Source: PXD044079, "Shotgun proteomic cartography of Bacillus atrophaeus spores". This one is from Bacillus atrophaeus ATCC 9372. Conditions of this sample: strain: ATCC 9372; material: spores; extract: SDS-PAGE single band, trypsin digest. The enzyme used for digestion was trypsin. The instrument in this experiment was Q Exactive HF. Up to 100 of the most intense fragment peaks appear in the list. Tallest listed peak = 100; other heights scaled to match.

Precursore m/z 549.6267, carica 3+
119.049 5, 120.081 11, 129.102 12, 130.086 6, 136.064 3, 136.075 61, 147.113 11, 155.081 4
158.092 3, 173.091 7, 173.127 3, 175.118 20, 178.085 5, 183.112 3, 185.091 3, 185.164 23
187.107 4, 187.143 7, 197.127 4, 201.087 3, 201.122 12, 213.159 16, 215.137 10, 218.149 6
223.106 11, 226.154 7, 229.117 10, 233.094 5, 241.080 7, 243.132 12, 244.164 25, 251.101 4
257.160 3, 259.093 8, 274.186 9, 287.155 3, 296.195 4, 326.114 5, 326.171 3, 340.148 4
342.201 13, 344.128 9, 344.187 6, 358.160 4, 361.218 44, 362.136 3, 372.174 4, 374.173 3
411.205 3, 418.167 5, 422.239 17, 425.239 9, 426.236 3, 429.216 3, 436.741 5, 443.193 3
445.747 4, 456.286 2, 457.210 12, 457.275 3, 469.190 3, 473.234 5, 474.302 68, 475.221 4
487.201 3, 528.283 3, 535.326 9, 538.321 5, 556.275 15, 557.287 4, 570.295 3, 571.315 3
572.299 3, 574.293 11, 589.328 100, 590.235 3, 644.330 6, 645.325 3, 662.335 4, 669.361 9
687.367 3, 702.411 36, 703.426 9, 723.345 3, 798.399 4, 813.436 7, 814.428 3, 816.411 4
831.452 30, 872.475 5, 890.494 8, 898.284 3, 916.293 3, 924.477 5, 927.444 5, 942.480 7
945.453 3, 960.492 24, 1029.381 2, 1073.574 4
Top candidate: VLEMTIEELDLSVR (prob. 99%)
Modified residues: none
Theoretical neutral mass: 1645.8597 Da
Mass error: -0.9 ppm
Matched intensity: 65%
Bond coverage: 12 of 13
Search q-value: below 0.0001
Taxon: Bacillus atrophaeus
Precursor neutral mass: 1645.858 Da
Residues whose order the peaks leave open: V1-L2
What each peak is: 175.118 y1 | 274.186 y2 | 361.218 y3 | 474.302 y4 | 589.328 y5 | 702.411 y6 | 831.452 y7 | 960.492 y8 | 1073.574 y9 | 213.159 b2 | 342.201 b3 | 473.234 b4 | 574.293 b5 | 687.367 b6 | 816.411 b7 | 945.453 b8 | 158.092 y1-NH3 | 257.160 y2-NH3 | 344.187 y3-NH3 | 456.286 y4-H2O | 457.275 y4-NH3 | 571.315 y5-H2O | 572.299 y5-NH3 | 813.436 y7-H2O | 814.428 y7-NH3 | 942.480 y8-H2O | 528.283 y9-H2O 2+ | 644.330 y11-H2O 2+ | 556.275 b5-H2O | 669.361 b6-H2O | 798.399 b7-H2O | 927.444 b8-H2O | 185.164 a2 | 173.127 int LS-CO | 183.112 int LS-H2O | 187.107 int SV | 187.143 int TI-CO | 197.127 int TI-H2O | 201.122 int LS | 215.137 int TI | 229.117 int LD | 233.094 int MT | 241.080 int EE-H2O | 243.132 int LE | 259.093 int EE | 340.148 int ELD-H2O | 344.128 int EMT-H2O | 358.160 int ELD | 362.136 int EMT | 372.174 int IEE | 374.173 int LEM | 475.221 int LEMT | 487.201 int EELD